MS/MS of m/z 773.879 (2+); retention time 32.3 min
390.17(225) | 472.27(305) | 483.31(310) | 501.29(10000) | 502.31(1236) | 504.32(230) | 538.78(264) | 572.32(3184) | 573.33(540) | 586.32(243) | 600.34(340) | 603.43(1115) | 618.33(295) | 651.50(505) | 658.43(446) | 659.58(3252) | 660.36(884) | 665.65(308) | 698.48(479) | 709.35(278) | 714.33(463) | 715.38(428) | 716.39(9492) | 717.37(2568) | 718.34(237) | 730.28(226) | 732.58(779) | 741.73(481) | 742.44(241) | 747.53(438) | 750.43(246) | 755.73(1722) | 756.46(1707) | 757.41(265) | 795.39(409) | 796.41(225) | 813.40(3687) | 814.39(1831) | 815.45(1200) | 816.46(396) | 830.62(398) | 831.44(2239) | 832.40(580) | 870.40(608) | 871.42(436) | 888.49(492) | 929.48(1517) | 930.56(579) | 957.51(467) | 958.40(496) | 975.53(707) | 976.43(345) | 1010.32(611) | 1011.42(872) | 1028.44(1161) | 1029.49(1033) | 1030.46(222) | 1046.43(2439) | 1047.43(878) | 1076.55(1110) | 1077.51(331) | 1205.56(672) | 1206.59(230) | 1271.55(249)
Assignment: EVLEM[+15.9949]NVGSAPQTR, 0.99
Modified residues: oxidation on M5 | Formula: C63H107N19O24S | Share of listed intensity explained: 77% | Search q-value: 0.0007 | Order not shown by the fragments: V2-L3, P11-Q12, T13-R14
Marked peaks: 501.29 -> y4, 572.32 -> y5, 716.39 -> y7, 815.45 -> y8, 929.48 -> y9, 1076.55 -> y10, 538.78 -> y10^2+, 1205.56 -> y11, 603.43 -> y11^2+, 709.35 -> y13^2+, 618.33 -> b5, 831.44 -> b7, 888.49 -> b8, 975.53 -> b9, 1046.43 -> b10, 1271.55 -> b12, 483.31 -> y4-H2O, 698.48 -> y7-H2O, 600.34 -> b5-H2O, 714.33 -> b6-H2O, 813.40 -> b7-H2O, 870.40 -> b8-H2O, 957.51 -> b9-H2O, 958.40 -> b9-NH3, 1028.44 -> b10-H2O, 659.58 -> y12^2+ or y6, 502.31 -> y4 M+1, 573.33 -> y5 M+1, 717.37 -> y7 M+1, 816.46 -> y8 M+1, 832.40 -> b7 M+1, 930.56 -> y9 M+1, 976.43 -> b9 M+1, 1047.43 -> b10 M+1, 1077.51 -> y10 M+1, 1206.59 -> y11 M+1

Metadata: For digestion, trypsin was used. Tandem mass spectra were obtained on LTQ Orbitrap Velos by means of CID fragmentation. Fragments were measured at unit resolution, so match them within 0.5 m/z.